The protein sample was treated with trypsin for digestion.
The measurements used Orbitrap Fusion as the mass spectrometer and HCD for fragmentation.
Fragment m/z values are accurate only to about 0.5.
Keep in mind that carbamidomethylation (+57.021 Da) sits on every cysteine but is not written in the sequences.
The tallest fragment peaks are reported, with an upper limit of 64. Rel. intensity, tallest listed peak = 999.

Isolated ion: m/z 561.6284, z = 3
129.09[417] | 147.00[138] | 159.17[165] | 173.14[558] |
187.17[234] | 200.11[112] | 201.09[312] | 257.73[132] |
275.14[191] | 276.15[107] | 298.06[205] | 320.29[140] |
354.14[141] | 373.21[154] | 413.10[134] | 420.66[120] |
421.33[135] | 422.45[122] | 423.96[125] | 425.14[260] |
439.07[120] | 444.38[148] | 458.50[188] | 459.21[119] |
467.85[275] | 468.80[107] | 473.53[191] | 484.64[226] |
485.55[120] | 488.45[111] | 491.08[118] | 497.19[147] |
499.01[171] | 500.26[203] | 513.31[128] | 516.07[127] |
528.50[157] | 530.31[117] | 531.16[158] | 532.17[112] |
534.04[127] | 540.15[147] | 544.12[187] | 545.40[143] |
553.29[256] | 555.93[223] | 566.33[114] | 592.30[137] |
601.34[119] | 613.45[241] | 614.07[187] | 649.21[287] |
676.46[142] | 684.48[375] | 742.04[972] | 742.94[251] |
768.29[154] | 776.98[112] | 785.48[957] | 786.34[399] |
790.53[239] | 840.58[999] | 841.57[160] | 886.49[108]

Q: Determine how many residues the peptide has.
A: 18 residues in total.

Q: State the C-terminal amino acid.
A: Lysine (K)

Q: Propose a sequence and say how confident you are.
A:
1. LSDAADAAKPGAKPDAGK, very strong, 99%

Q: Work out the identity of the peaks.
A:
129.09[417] y1-H2O | 147.00[138] y1 | 159.17[165] unassigned | 173.14[558] a2 |
187.17[234] unassigned | 200.11[112] unassigned | 201.09[312] b2 | 257.73[132] unassigned |
275.14[191] y3 | 276.15[107] unassigned | 298.06[205] b3-H2O | 320.29[140] unassigned |
354.14[141] unassigned | 373.21[154] unassigned | 413.10[134] unassigned | 420.66[120] y9 2+ |
421.33[135] unassigned | 422.45[122] unassigned | 423.96[125] unassigned | 425.14[260] unassigned |
439.07[120] unassigned | 444.38[148] unassigned | 458.50[188] unassigned | 459.21[119] unassigned |
467.85[275] unassigned | 468.80[107] unassigned | 473.53[191] unassigned | 484.64[226] unassigned |
485.55[120] unassigned | 488.45[111] unassigned | 491.08[118] unassigned | 497.19[147] unassigned |
499.01[171] unassigned | 500.26[203] unassigned | 513.31[128] unassigned | 516.07[127] unassigned |
528.50[157] unassigned | 530.31[117] unassigned | 531.16[158] unassigned | 532.17[112] unassigned |
534.04[127] unassigned | 540.15[147] unassigned | 544.12[187] unassigned | 545.40[143] unassigned |
553.29[256] unassigned | 555.93[223] unassigned | 566.33[114] unassigned | 592.30[137] unassigned |
601.34[119] unassigned | 613.45[241] y13 2+ | 614.07[187] unassigned | 649.21[287] unassigned |
676.46[142] unassigned | 684.48[375] y15 2+ | 742.04[972] y16 2+ | 742.94[251] unassigned |
768.29[154] unassigned | 776.98[112] unassigned | 785.48[957] y17 2+ | 786.34[399] unassigned |
790.53[239] unassigned | 840.58[999] y9 | 841.57[160] y9 isotope | 886.49[108] unassigned